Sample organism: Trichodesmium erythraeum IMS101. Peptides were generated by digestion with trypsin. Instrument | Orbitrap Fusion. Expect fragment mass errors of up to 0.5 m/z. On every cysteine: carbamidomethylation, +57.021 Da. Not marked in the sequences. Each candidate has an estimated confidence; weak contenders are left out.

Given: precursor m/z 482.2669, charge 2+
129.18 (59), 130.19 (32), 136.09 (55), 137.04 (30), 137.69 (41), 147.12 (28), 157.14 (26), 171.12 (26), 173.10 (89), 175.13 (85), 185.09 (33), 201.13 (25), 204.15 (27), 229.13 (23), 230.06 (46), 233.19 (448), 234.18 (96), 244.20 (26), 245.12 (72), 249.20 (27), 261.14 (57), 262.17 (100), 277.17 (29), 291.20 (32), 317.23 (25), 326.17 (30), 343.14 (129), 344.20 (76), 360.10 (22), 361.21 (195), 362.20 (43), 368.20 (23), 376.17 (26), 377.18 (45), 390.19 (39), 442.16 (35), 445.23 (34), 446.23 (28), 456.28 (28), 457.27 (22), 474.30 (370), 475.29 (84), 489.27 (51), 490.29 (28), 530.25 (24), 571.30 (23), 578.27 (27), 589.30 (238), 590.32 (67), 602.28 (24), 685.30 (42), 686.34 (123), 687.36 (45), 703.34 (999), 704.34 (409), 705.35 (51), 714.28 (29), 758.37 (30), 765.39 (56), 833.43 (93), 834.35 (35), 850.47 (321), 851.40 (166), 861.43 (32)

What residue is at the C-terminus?
Lysine, i.e. K.

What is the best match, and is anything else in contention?
LFGNSANIK - 90%

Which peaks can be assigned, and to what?
147.12 y1, 445.23 y4, 703.34 y7, 850.47 y8, 261.14 b2, 590.32 b6, 129.18 y1-H2O, 685.30 y7-H2O, 343.14 y7-H2O^2, 833.43 y8-NH3, 233.19 a2, 686.34 b7-H2O or y7-NH3, 834.35 y8-NH3 isotope, 851.40 y8 isotope

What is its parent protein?
Male sterility-like (Tery_4583, Q10W15), residues 67 to 75.

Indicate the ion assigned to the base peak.
The signal at m/z 703.34 corresponds to y7, namely the last 7 residues (GNSANIK), charge 1+.

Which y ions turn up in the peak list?
y1, y4, y7 and y8.

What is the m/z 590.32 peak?
m/z 590.32 represents b6, namely the first 6 residues (LFGNSA), charge 1+.